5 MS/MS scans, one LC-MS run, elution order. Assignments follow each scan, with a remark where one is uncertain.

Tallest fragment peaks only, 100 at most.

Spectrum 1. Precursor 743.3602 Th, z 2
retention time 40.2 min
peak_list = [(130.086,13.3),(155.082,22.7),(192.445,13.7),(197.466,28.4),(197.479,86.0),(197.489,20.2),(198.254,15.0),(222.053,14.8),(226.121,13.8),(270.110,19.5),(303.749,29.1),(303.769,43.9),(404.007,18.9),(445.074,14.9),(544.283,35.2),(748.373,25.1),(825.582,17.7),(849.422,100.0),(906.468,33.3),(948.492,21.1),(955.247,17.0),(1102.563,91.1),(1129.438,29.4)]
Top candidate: GDGGPPGVTGFP(+15.99)GAAGR
Confidence in the match: 35%
Alternative assignments: -
Matched peaks: 849.422 = y9+, 1102.563 = y12+, 544.283 = y6+, 748.373 = y8+, 948.492 = y10+

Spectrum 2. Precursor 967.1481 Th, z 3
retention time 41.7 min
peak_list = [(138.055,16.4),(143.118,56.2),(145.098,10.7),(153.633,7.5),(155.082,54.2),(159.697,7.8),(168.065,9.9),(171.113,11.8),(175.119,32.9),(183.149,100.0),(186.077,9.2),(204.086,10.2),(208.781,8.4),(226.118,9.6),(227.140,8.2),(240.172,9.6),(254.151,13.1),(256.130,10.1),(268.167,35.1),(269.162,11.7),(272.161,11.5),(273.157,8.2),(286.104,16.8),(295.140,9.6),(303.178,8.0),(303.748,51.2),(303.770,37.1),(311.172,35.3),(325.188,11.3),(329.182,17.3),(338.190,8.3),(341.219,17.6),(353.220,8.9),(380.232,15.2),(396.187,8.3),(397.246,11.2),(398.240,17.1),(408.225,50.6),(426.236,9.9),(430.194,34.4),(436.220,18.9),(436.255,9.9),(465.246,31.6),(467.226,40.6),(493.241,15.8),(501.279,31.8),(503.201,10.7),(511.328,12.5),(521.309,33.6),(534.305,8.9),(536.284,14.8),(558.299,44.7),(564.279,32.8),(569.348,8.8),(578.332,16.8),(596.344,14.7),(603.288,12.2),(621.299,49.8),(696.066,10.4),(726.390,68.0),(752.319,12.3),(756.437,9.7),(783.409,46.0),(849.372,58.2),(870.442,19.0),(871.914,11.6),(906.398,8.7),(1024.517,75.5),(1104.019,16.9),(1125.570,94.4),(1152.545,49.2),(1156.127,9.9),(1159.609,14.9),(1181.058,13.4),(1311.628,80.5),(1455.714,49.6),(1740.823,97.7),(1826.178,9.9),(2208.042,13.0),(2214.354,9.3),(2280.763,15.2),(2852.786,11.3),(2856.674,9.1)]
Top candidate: unidentified

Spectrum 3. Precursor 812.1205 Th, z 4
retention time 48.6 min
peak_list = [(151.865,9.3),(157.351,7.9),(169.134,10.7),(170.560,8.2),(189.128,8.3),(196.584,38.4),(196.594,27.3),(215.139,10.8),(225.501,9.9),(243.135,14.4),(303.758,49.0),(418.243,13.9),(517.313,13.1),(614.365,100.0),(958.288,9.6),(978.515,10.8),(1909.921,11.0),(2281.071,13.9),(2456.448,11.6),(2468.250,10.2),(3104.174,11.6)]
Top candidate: LESDVSAQM(+15.99)EYC(+57.02)RNPC(+57.02)TVSC(+57.02)NIPVVSGR with an M+1 precursor
Confidence in the match: 35%
Alternative assignments: LESDVSAQMEYC(+57.02)RNP(+15.99)C(+57.02)TVSC(+57.02)NIPVVSGR with an M+1 precursor (confidence 20%)
The peaks do not settle the modification site.
Matched peaks under the best match: 614.365 = y6+, 243.135 = b2+, 418.243 = y4+, 517.313 = y5+, 215.139 = a2+

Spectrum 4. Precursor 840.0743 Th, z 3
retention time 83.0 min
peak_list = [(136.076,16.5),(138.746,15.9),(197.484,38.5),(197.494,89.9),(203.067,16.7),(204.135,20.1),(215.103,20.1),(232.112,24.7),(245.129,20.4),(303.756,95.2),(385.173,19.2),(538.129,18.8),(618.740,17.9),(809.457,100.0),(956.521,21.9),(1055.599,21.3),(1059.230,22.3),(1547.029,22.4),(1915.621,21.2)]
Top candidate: VDSTVN(+0.98)GGNSAGELC(+57.02)VFPFTFLGK with an M+1 precursor
Confidence in the match: 50%
Alternative assignments: VDSTVNGGN(+0.98)SAGELC(+57.02)VFPFTFLGK with an M+1 precursor (confidence 10%)
Matched peaks under the best match: 809.457 = y7+, 956.521 = y8+, 1055.599 = y9+, 204.135 = y2+, 215.103 = b2+, 385.173 = b4-H2O+

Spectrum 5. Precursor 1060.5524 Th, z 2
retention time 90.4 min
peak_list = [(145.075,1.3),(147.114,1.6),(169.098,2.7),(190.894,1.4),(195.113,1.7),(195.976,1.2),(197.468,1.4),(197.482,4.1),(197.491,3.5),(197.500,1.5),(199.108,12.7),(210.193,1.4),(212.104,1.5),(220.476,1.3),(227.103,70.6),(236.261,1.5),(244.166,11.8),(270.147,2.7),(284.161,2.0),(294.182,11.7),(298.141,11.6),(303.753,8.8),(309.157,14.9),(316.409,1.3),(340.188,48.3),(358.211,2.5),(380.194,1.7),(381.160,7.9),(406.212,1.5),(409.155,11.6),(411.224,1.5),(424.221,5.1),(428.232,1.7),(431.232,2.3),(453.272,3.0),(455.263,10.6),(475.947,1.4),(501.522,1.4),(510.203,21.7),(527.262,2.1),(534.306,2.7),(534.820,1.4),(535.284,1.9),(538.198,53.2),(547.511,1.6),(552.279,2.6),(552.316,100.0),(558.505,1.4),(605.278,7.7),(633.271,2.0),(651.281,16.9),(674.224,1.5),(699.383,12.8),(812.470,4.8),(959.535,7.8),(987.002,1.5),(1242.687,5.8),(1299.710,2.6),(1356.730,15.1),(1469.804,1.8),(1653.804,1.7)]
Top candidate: C(+39.99)PAPELLGGPSVFIFPPNPK
Confidence in the match: 70%
Alternative assignments: -
Matched peaks: 552.316 = y5+, 227.103 = int PE, 538.198 = b5+, 340.188 = int PEL, 510.203 = a5+, 651.281 = b6+, 1356.730 = y13+, 309.157 = int PPN, 699.383 = y6+, 199.108 = int PE-CO, 244.166 = y2+, 298.141 = int APE, 409.155 = b4+, 455.263 = y4+, 381.160 = a4+, 959.535 = y8+, 1242.687 = y11+, 812.470 = y7+, 453.272 = int PELL, 169.098 = int PA, 1299.710 = y12+, 358.211 = y3+, 431.232 = int PSVF, 284.161 = int PSV, 633.271 = b6-H2O+, 535.284 = y5-NH3+, 1469.804 = y14+, 195.113 = int PP, 147.114 = y1+, 212.104 = int PN, 411.224 = int APEL, 406.212 = int PPNP

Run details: The sample comes from Equus caballus. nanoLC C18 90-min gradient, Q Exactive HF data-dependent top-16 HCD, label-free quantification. Sample details: material: dental pulp of cheek tooth; extract: guanidine hydrochloride extract. The digesting enzyme was trypsin. Run on Q Exactive HF.